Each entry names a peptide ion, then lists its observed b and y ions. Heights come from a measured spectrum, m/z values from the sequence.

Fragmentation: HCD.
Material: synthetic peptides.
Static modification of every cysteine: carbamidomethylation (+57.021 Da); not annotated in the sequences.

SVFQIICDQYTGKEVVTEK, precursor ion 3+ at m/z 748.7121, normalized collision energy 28
m=147.113;h=5 y1
m=187.108;h=26 b2
m=334.176;h=10 b3
m=377.203;h=12 y3
m=462.235;h=14 b4
m=476.271;h=6 y4
m=495.777;h=2 y9^2
m=575.319;h=10 b5
m=577.309;h=2 y10^2
m=641.338;h=6 y11^2
m=698.851;h=8 y12^2
m=704.383;h=3 y6
m=778.867;h=50 y13^2
m=832.477;h=1 y7
m=835.409;h=100 y14^2
m=889.499;h=6 y8
m=891.951;h=93 y15^2
m=955.980;h=28 y16^2
m=984.990;h=3 b17^2
m=990.547;h=8 y9
m=1029.514;h=46 y17^2
m=1153.610;h=4 y10
m=1281.668;h=2 y11
m=1396.695;h=3 y12
m=1556.726;h=3 y13

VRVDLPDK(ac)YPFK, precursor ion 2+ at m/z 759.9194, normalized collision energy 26
m=147.113;h=18 y1
m=256.177;h=5 b2
m=294.181;h=10 y2
m=355.245;h=1 b3
m=391.234;h=100 y3
m=470.272;h=43 b4
m=483.274;h=10 b8^2
m=554.297;h=14 y4
m=564.806;h=7 b9^2
m=583.356;h=21 b5
m=613.332;h=4 b10^2
m=710.385;h=1 y11^2
m=724.403;h=40 y5
m=795.436;h=56 b7
m=936.483;h=17 y7
m=965.541;h=29 b8
m=1049.567;h=20 y8
m=1128.605;h=82 b9
m=1164.594;h=3 y9
m=1263.662;h=5 y10
m=1372.726;h=10 b11

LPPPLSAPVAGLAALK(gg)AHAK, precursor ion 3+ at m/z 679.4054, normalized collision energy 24
m=147.113;h=1 y1
m=211.144;h=16 b2
m=308.197;h=3 b3
m=426.246;h=2 y4
m=462.275;h=2 y8^2
m=668.384;h=2 y5
m=781.468;h=2 y6
m=852.505;h=4 y7
m=865.010;h=13 y17^2
m=910.033;h=1 b18^2
m=913.536;h=100 y18^2
m=923.542;h=3 y8
m=962.062;h=1 y19^2
m=1000.583;h=3 b11

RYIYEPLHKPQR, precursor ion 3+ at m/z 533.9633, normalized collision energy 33
m=175.119;h=22 y1
m=264.666;h=4 y4^2
m=303.178;h=2 y2
m=333.196;h=53 y5^2
m=363.184;h=6 b5^2
m=389.738;h=4 y6^2
m=400.230;h=100 y3
m=411.711;h=2 b6^2
m=433.256;h=13 b3
m=438.264;h=36 y7^2
m=528.325;h=63 y4
m=536.782;h=11 b8^2
m=584.317;h=2 y9^2
m=596.319;h=24 b4
m=600.830;h=32 b9^2
m=640.859;h=3 y10^2
m=649.356;h=2 b10^2
m=665.384;h=60 y5
m=713.385;h=2 b11^2
m=722.391;h=4 y11^2
m=725.362;h=95 b5
m=778.468;h=10 y6
m=822.414;h=4 b6
m=875.521;h=11 y7
m=935.499;h=63 b7
m=1072.557;h=7 b8
m=1167.627;h=2 y9

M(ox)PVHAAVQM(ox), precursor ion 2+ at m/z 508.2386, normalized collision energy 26
m=166.053;h=95 y1
m=245.095;h=3 b2
m=294.112;h=41 y2
m=312.152;h=6 b6^2
m=344.164;h=4 b3
m=361.686;h=9 b7^2
m=393.180;h=12 y3
m=425.716;h=24 b8^2
m=464.217;h=1 y4
m=481.223;h=7 b4
m=535.254;h=2 y5
m=552.260;h=8 b5
m=623.297;h=41 b6
m=672.313;h=4 y6
m=722.365;h=100 b7
m=771.382;h=2 y7
m=850.424;h=77 b8
m=868.435;h=6 y8

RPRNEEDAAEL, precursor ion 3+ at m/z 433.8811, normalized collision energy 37
m=132.102;h=20 y1
m=254.161;h=2 b2
m=262.656;h=1 b4^2
m=327.178;h=4 b5^2
m=391.699;h=6 b6^2
m=449.212;h=100 b7^2
m=484.731;h=26 b8^2
m=520.249;h=13 b9^2
m=584.771;h=5 b10^2
m=968.454;h=2 b8

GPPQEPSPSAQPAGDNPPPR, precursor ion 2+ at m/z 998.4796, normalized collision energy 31
m=155.081;h=25 b2
m=252.134;h=8 b3
m=272.172;h=2 y2
m=369.224;h=10 y3
m=380.193;h=23 b4
m=466.277;h=38 y4
m=509.235;h=81 b5
m=580.320;h=38 y5
m=606.288;h=4 b6
m=652.323;h=12 y13^2
m=693.320;h=15 b7
m=695.347;h=2 y6
m=744.365;h=23 y15^2
m=752.369;h=6 y7
m=808.887;h=4 y16^2
m=823.406;h=2 y8
m=877.405;h=4 b9
m=920.458;h=60 y9
m=921.442;h=33 y18^2
m=948.442;h=6 b10
m=969.969;h=23 y19^2
m=1048.517;h=12 y10
m=1076.501;h=15 b11
m=1119.554;h=6 y11
m=1206.586;h=4 y12
m=1244.591;h=2 b13
m=1303.639;h=33 y13
m=1390.671;h=6 y14
m=1416.639;h=6 b15
m=1487.724;h=100 y15
m=1530.682;h=6 b16
m=1616.766;h=6 y16
m=1841.878;h=6 y18

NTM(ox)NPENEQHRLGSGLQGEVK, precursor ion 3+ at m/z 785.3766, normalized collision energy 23
m=216.098;h=10 b2
m=246.181;h=10 y2
m=363.133;h=10 b3
m=477.176;h=10 b4
m=939.477;h=100 y17^2
m=996.498;h=50 y18^2
m=1054.974;h=20 b19^2
m=1070.016;h=30 y19^2

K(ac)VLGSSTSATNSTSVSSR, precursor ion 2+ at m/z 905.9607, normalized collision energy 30
m=175.119;h=2 y1
m=262.151;h=4 y2
m=270.181;h=100 b2
m=349.183;h=27 y3
m=383.265;h=20 b3
m=440.287;h=4 b4
m=448.251;h=7 y4
m=527.319;h=9 b5
m=535.283;h=15 y5
m=636.331;h=9 y6
m=723.363;h=16 y7
m=771.374;h=23 y16^2
m=837.406;h=22 y8
m=938.454;h=47 y9
m=1009.491;h=37 y10
m=1096.523;h=51 y11
m=1197.571;h=41 y12
m=1284.603;h=48 y13
m=1371.635;h=29 y14
m=1428.656;h=93 y15
m=1541.740;h=80 y16
m=1640.809;h=3 y17